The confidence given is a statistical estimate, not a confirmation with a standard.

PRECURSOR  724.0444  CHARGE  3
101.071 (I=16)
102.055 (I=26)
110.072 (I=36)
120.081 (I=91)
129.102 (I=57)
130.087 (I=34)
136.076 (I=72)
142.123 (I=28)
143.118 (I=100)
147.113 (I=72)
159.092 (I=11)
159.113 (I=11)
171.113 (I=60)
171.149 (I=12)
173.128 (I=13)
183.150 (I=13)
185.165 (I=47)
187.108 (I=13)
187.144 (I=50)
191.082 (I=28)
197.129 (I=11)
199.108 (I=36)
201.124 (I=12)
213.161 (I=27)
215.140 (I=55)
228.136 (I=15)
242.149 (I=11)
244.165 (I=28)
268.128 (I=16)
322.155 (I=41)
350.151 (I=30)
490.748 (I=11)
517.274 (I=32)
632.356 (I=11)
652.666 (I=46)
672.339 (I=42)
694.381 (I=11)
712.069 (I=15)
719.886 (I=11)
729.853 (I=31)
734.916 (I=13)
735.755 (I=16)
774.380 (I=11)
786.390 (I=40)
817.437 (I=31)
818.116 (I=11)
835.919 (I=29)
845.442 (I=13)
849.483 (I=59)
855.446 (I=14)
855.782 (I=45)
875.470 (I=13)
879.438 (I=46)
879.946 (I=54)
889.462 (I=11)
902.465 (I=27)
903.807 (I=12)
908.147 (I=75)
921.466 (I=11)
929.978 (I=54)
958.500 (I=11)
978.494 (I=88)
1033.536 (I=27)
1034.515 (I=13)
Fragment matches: 120.081: imm F, 978.494: y18 2+, 136.076: imm Y, 147.113: y1, 171.113: TP-CO internal, 129.102: y1-H2O, 215.140: b2, 879.946: y16 2+ M+1, 929.978: y17 2+, 187.144: a2, 185.165: VL-CO internal, 652.666: y18 3+, 879.438: y16 2+, 672.339: y12 2+, 786.390: y14 2+, 199.108: TP internal, 130.087: y1-NH3, 517.274: y10 2+, 729.853: y13 2+, 835.919: y15 2+, 1033.536: y10, 213.161: VL internal, 101.071: imm Q, 228.136: VQ internal, 187.108: SV internal, 875.470: y8, 159.113: SV-CO internal, 632.356: y5, 197.129: b2-H2O, 958.500: y9-H2O, 921.466: y17-NH3 2+
Rank 1: LTPTSVLDYFGTGSVQRSNK (confidence 99%)
Modifications: none | Chemical formula: C95H152N26O32 | Theoretical neutral mass: 2169.1066 Da | Precursor mass error: +2.2 ppm | Backbone bonds with an ion: 11 of 19 | Organism: Homo sapiens | Precursor neutral mass: 2169.111 Da

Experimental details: The biological source of the sample is Homo sapiens. Sample conditions: method: Q Exactive, LC-MS/MS. Proteolytic enzyme: trypsin. The peptide ions were fragmented by HCD.